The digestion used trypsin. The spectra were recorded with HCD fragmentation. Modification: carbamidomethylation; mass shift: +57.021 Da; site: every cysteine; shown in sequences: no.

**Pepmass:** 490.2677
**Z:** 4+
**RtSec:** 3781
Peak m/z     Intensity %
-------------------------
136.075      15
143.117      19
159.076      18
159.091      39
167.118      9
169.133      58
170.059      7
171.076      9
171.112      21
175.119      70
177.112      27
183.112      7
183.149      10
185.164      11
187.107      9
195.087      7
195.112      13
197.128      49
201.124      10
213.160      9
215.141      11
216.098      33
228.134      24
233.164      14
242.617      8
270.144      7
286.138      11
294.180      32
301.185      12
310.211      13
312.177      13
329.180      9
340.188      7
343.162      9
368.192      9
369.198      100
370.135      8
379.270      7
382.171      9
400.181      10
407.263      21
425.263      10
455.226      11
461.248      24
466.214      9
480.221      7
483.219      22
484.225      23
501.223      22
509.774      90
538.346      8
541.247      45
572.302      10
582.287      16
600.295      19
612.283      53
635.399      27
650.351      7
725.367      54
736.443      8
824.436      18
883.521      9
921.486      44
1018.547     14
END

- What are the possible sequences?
  TGGLGDVLGGLPPVLAGN[Deamidated]GHR
Confidence: 99%

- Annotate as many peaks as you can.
  369.198: y3
509.774: y10^2+
175.119: y1
169.133: int PV-CO
725.367: y7
612.283: y6
197.128: int PV
541.247: y5
921.486: y9
216.098: b3
294.180: int PPV
461.248: y9^2+
228.134: int GGL
484.225: y4
483.219: b6-H2O
171.112: int GL
407.263: int LPPV
600.295: b7
143.117: int GL-CO
159.076: b2
824.436: y8
582.287: b7-H2O
1018.547: y10
310.211: int PVL
195.112: int PP
312.177: y2
301.185: a4
185.164: int VL-CO
286.138: int LGD
572.302: a7
329.180: b4
213.160: int VL
466.214: y4-H2O
343.162: int GLGD
368.192: b5-H2O
167.118: int PP-CO
242.617: y4^2+
195.087: int GH
340.188: y10^3+

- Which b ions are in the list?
  b2, b3, b4 and b7.

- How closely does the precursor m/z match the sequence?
  The error is +1.8 ppm, given a calculated m/z of 490.2668.